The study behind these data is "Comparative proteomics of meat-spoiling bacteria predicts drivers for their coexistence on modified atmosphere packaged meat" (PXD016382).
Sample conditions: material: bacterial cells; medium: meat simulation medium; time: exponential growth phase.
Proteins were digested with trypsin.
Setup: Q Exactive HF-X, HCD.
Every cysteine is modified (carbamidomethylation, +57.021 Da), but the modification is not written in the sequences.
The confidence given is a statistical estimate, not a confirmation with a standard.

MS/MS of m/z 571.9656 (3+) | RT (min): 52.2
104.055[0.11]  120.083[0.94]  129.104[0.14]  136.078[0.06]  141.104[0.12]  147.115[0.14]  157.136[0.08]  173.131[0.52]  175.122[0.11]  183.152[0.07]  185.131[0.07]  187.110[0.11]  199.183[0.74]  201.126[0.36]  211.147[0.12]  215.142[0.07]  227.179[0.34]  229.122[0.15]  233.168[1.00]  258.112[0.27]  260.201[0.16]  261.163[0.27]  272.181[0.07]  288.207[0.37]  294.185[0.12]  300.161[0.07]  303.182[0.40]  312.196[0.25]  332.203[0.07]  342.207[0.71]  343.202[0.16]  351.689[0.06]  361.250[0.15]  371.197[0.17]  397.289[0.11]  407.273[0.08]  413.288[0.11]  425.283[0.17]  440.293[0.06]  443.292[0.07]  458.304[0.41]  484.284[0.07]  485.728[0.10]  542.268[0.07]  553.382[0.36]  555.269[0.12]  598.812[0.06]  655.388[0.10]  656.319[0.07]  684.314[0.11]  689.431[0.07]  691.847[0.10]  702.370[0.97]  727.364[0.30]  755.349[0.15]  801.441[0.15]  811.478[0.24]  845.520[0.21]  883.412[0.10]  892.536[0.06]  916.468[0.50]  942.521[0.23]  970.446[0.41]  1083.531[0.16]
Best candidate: FIAADLLSQAEHDQR
Match confidence: high, 99%
Also possible: n/a
Modifications: none
Source protein: Histidinol dehydrogenase (hisD, A0A1D2LKB4)
Marked peaks:
104.055[0.11][unknown]  120.083[0.94][imm F]  129.104[0.14][unknown]  136.078[0.06][unknown]  141.104[0.12][unknown]  147.115[0.14][unknown]  157.136[0.08][unknown]  173.131[0.52][unknown]  175.122[0.11][y1]  183.152[0.07][unknown]  185.131[0.07][unknown]  187.110[0.11][unknown]  199.183[0.74][unknown]  201.126[0.36][unknown]  211.147[0.12][unknown]  215.142[0.07][unknown]  227.179[0.34][unknown]  229.122[0.15][unknown]  233.168[1.00][a2]  258.112[0.27][int AAD]  260.201[0.16][unknown]  261.163[0.27][b2]  272.181[0.07][unknown]  288.207[0.37][unknown]  294.185[0.12][unknown]  300.161[0.07][int ADL]  303.182[0.40][y2]  312.196[0.25][unknown]  332.203[0.07][b3]  342.207[0.71][int DLL]  343.202[0.16][unknown]  351.689[0.06][unknown]  361.250[0.15][unknown]  371.197[0.17][int IAAD]  397.289[0.11][unknown]  407.273[0.08][unknown]  413.288[0.11][unknown]  425.283[0.17][unknown]  440.293[0.06][unknown]  443.292[0.07][unknown]  458.304[0.41][unknown]  484.284[0.07][unknown]  485.728[0.10][y8(2+)]  542.268[0.07][y9(2+)]  553.382[0.36][unknown]  555.269[0.12][y4]  598.812[0.06][y10(2+)]  655.388[0.10][unknown]  656.319[0.07][y11(2+)]  684.314[0.11][y5]  689.431[0.07][unknown]  691.847[0.10][y12(2+)]  702.370[0.97][unknown]  727.364[0.30][y13(2+)]  755.349[0.15][y6]  801.441[0.15][unknown]  811.478[0.24][unknown]  845.520[0.21][unknown]  883.412[0.10][y7]  892.536[0.06][unknown]  916.468[0.50][unknown]  942.521[0.23][unknown]  970.446[0.41][y8]  1083.531[0.16][y9]